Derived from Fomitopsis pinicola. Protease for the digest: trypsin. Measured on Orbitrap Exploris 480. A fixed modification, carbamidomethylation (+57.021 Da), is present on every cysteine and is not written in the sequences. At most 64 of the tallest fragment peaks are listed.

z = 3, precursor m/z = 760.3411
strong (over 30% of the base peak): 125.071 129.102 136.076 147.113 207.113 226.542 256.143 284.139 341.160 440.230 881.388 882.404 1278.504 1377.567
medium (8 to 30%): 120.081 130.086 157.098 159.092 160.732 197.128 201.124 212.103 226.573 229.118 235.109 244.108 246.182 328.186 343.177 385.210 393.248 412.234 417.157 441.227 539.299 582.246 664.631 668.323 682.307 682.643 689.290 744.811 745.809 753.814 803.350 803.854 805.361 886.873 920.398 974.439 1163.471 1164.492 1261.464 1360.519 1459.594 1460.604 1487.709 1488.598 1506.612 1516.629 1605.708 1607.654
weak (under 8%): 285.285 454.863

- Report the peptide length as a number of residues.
  Peptide length = 19 residues.

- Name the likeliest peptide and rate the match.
  AYPWGVVEVDNEDHCDFVK
Posterior probability: 99%

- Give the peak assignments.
  120.081: F immonium, 129.102: y1-H2O+, 130.086: y1-NH3+, 136.076: Y immonium, 147.113: y1+, 157.098: int GV, 159.092: W immonium, 197.128: y3++, 201.124: int VE-CO, 207.113: a2+, 229.118: int VE, 235.109: b2+, 244.108: int WG, 246.182: y2+, 256.143: int PW-CO, 284.139: int PW, 328.186: int VVE, 341.160: int PWG, 343.177: int WGV, 385.210: int GVVE, 393.248: y3+, 440.230: int PWGV, 539.299: int PWGVV, 582.246: y9++, 682.307: y17+++, 682.643: y17+++ iso1, 689.290: y11++, 744.811: y12-H2O++, 753.814: y12++, 803.350: y13++, 803.854: y13++ iso1, 805.361: y6+, 881.388: y15++, 920.398: y7+, 974.439: y16++, 1163.471: y9+, 1261.464: y10-NH3+, 1278.504: y10+, 1377.567: y11+, 1488.598: y12-H2O+, 1506.612: y12+, 1605.708: y13+